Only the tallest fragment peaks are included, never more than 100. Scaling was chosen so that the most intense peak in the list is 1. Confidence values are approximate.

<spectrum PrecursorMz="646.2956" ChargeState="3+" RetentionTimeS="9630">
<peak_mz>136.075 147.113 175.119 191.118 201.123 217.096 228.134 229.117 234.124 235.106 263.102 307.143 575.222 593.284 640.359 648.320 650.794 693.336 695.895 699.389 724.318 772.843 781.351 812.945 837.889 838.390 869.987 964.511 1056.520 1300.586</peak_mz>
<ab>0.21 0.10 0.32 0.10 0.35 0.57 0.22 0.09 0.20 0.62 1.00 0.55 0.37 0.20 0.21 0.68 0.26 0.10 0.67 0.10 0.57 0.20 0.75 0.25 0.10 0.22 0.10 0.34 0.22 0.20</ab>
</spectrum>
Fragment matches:
imm Y 136.075
y1 147.113
int DI-CO 201.123
int IN 228.134
int DI 229.117
a2 235.106
b2 263.102
y2 307.143
y9++ 593.284
y10++ 650.794
y5 693.336
y11++ 724.318
y12-NH3++ 772.843
y12++ 781.351
y13++ 837.889
y8 1056.520
y10 1300.586
First choice: FDINFDESYIRTEC(+57.02)K (confidence 99%)
Error: -1.2 ppm; Explained intensity: 58%; Bond coverage: 9 of 14; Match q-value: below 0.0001; Protein: Protein OrfX2/OrfX3/P47 domain-containing protein (PP_2006, Q88LC9); Species: Pseudomonas putida; Precursor neutral mass: 1935.865 Da; Order not fixed by the main ion series: F1-D2, S8-I10, R11-E13

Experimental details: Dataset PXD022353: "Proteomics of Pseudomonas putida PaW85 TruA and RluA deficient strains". Sampled organism(s): Pseudomonas putida KT2440. Sample details: strain: PaW85 (KT2440 isogenic); material: whole cells; genotype: rluA deletion; medium: M9 glucose + casamino acids; time: mid-log phase. Protease for the digest: trypsin. Measurements were performed with LTQ Orbitrap XL as the instrument.